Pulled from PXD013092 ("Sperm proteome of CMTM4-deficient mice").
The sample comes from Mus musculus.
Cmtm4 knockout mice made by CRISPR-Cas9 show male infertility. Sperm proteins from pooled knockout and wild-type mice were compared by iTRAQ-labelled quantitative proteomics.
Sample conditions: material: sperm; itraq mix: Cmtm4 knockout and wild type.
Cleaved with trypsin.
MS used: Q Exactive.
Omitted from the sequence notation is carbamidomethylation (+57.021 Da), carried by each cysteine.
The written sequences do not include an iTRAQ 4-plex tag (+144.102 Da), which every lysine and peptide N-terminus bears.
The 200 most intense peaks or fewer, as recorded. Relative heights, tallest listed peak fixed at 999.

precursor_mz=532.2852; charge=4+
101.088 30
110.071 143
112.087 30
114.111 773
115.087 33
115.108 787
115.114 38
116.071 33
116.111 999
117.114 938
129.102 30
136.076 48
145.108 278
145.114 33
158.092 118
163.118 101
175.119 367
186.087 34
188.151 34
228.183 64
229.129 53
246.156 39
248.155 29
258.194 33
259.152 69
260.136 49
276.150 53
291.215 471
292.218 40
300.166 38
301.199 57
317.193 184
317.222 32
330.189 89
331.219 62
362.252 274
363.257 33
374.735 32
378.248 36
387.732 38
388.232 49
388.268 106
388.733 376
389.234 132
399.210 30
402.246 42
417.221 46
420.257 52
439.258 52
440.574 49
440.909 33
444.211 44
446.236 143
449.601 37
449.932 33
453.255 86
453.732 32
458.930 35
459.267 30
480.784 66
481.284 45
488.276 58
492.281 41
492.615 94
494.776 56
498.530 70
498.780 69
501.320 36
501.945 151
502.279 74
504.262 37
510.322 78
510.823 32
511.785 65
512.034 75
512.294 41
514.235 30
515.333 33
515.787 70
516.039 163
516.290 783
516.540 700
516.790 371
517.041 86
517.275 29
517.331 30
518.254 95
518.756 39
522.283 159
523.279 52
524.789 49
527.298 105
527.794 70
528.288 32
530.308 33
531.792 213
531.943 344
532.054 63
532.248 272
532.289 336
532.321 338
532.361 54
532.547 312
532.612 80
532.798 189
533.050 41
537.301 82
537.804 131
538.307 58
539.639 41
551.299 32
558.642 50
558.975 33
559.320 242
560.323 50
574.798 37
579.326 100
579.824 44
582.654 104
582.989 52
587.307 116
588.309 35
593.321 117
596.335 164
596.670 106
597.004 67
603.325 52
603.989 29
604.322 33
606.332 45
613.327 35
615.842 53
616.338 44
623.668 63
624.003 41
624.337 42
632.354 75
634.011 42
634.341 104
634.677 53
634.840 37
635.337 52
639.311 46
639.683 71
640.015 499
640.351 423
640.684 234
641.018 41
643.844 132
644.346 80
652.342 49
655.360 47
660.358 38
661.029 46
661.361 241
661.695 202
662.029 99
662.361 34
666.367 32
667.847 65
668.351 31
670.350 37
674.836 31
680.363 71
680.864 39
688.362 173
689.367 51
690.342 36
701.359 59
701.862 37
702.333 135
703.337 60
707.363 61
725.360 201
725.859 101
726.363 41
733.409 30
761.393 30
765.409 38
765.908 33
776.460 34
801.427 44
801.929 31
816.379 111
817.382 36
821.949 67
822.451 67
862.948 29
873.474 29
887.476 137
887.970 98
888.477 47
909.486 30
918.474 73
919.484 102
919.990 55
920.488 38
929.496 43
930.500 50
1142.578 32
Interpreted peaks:
175.119,y1 +R
246.156,y2 +A
317.193,y3 +A
446.236,y4 +E
559.320,y5 +I
688.362,y6 +E
480.784,y7^2 +K
537.804,y8^2 +N
276.150,b1 +M
331.219,b3^2 +LK
776.460,b4 +D
388.733,b4^2
453.255,b5^2 +E
523.279,b9^3
603.989,b11^3 +IE
158.092,y1-NH3
229.129,y2-NH3
300.166,y3-NH3
670.350,y6-H2O
518.254,b6-NH3^2
248.155,a1
516.290,parent-CH4SO^4
532.289,parent^4
515.333,int. KEI
517.275,int. KDE
112.087,Imm-R-NH3
145.108,cleaved tag
114.111,tag reporter
115.108,tag reporter
115.114,tag reporter
116.111,tag reporter
117.114,tag reporter
389.234,b4^2 13C
481.284,y7^2 13C
516.540,parent-CH4SO^4 13C
516.790,parent-CH4SO^4 13C2
517.041,parent-CH4SO^4 13C3
518.756,b6-NH3^2 13C
538.307,y8^2 13C
560.323,y5 13C
604.322,b11^3 13C
689.367,y6 13C
Call: MLKDEM[Oxidation]NKEIEAAR
Confidence: 95%
PTMs: oxidation on M6; Elemental formula: C81[13C]9H156N23[15N]3O28S2; Monoisotopic mass: 2125.1237 Da; Precursor error: -5.6 ppm; Bond coverage: 12 of 13; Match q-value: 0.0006; Source protein: Outer dense fiber protein 2 (Odf2, A3KGV1); Taxon: Mus musculus; Stretches of unproven order: L2-K3